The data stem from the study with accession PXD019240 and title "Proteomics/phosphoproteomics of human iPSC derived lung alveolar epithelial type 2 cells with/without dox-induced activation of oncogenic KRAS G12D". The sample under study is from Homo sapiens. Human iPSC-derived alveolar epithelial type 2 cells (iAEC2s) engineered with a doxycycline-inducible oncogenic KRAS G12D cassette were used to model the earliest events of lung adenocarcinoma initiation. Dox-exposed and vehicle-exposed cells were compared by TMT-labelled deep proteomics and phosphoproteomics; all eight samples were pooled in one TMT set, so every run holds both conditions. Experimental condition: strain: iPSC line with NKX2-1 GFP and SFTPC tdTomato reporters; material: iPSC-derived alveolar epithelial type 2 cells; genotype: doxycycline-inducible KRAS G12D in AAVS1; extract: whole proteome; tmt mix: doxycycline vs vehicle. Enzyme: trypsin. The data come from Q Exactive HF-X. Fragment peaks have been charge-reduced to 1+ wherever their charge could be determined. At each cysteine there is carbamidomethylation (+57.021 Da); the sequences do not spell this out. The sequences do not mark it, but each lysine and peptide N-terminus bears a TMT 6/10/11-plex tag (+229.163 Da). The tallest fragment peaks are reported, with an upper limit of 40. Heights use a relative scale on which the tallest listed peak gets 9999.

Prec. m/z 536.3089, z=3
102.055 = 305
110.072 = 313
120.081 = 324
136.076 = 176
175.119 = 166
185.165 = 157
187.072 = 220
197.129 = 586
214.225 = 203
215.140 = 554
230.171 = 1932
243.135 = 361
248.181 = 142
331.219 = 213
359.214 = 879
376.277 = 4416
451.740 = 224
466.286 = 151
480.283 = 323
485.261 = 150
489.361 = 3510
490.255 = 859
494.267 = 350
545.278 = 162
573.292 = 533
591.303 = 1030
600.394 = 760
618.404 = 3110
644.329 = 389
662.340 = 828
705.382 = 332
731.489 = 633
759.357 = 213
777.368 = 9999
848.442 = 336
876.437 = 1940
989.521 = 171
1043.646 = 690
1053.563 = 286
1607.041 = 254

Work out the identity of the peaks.
376.277 [y1 +K], 489.361 [y2 +L], 618.404 [y3 +E], 731.489 [y4 +I], 359.214 [b1 +E], 490.255 [b2 +M], 591.303 [b3 +T], 662.340 [b4 +A], 777.368 [b5 +D], 876.437 [b6 +V], 989.521 [b7 +I], 600.394 [y3-18], 573.292 [b3-18], 644.329 [b4-18], 759.357 [b5-18], 331.219 [a1], 848.442 [a6], 187.072 [internal AD], 215.140 [internal IE-28], 243.135 [internal IE], 102.055 [imm. E], 230.171 [tag ion]

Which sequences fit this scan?
  EMTADVIELK	high, 99%